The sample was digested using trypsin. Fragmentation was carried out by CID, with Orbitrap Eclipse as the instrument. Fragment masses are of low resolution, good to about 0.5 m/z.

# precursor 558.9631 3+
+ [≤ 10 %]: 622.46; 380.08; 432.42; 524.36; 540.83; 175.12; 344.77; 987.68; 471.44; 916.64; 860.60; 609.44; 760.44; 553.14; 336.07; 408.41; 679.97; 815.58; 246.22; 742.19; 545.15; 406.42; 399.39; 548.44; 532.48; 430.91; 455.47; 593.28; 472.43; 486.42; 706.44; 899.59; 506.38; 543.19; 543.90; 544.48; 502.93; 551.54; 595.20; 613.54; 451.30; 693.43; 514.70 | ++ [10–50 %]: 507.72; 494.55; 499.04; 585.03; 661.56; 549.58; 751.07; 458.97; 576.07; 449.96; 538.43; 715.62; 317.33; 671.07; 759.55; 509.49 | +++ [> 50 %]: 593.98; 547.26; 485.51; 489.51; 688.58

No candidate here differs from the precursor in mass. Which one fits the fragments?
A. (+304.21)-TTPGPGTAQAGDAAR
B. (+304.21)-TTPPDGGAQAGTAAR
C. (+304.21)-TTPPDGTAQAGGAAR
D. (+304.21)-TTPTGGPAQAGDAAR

Answer: A

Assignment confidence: very strong, 99%
Identified fragments: y3 = 317.33, y7^2 = 344.77, b5^2 or y8^2 = 380.08, b1 = 406.42, y9^2 = 430.91, y4 = 432.42, b7-18^2 = 449.96, b7^2 = 458.97, y5-18 = 471.44, b8-18^2 = 485.51, y5 = 489.51, b8^2 = 494.55, y11-18^2 = 499.04, y11^2 = 507.72, b9-18^2 = 549.58, y13-18^2 = 576.07, y13^2 = 585.03, b10^2 = 593.98, b11-18^2 = 613.54, b11^2 = 622.46, b4 = 661.56, b12-18^2 = 671.07, b12^2 = 679.97, y7 = 688.58, b13^2 = 715.62, b14^2 = 751.07, y8 = 759.55, y8 13C = 760.44, b6 = 815.58, y9 = 860.60, y10-18 = 899.59, b7 = 916.64, b8 = 987.68